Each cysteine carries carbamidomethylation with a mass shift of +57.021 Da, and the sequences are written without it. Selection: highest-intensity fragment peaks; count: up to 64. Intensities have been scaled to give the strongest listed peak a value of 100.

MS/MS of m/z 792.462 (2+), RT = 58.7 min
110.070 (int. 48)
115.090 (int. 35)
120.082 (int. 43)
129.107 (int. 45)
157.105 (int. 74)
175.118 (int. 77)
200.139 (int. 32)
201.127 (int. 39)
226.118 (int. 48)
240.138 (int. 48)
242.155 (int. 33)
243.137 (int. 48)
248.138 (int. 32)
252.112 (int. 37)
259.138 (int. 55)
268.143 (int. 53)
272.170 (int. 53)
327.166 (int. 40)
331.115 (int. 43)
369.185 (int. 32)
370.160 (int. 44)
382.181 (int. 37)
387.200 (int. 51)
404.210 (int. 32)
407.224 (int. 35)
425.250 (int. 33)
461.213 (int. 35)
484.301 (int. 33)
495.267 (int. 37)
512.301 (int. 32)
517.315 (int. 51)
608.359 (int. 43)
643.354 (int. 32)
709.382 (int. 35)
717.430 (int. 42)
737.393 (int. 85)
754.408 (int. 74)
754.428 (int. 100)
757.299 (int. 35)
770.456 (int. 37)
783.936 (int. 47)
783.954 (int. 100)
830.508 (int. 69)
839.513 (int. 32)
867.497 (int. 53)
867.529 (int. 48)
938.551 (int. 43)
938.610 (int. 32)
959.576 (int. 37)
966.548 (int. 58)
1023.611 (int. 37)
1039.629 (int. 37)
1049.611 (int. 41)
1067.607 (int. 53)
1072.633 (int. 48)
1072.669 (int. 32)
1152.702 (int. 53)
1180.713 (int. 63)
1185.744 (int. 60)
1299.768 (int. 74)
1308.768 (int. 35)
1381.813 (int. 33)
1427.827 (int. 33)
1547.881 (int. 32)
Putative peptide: RQNLLEIVTLQTR
Posterior probability: 99%
Other contenders: nothing close
Modified residues: none | Calculated mass: 1582.9155 Da | Intensity explained: 48% | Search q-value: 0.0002 | Protein match: Coiled-coil domain-containing protein 40 (Ccdc40, Q8BI79) | Residues: 1109-1121 | Organism: Mus musculus | Order not fixed by the main ion series: N3-L4, L5-E6, V8-T9
Ions assigned: 754.428 b6, 783.954 precursor-17^2, 737.393 b6-17, 175.118 y1, 1299.768 y11, 830.508 y7, 1180.713 b10, 259.138 y2-17, 268.143 b2-17, 1067.607 b9, 867.497 b7, 387.200 y3-17, 517.315 y4, 243.137 internal LE, 1072.633 y9, 608.359 b5-17, 717.430 y6, 1049.611 b9-18, 495.267 b4-17, 1039.629 a9, 382.181 b3-17, 1308.768 b11, 425.250 b7-18^2, 484.301 a4, 1427.827 y12, 512.301 b4, 839.513 a7

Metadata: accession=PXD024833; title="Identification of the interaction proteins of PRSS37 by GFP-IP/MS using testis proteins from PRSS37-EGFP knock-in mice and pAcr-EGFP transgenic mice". Derived from Mus musculus. Recorded for this sample: material: testis; genotype: pAcr-EGFP transgenic; extract: anti-GFP immunoprecipitation. Peptides were produced with trypsin as the protease. The measurements were made on TripleTOF 5600.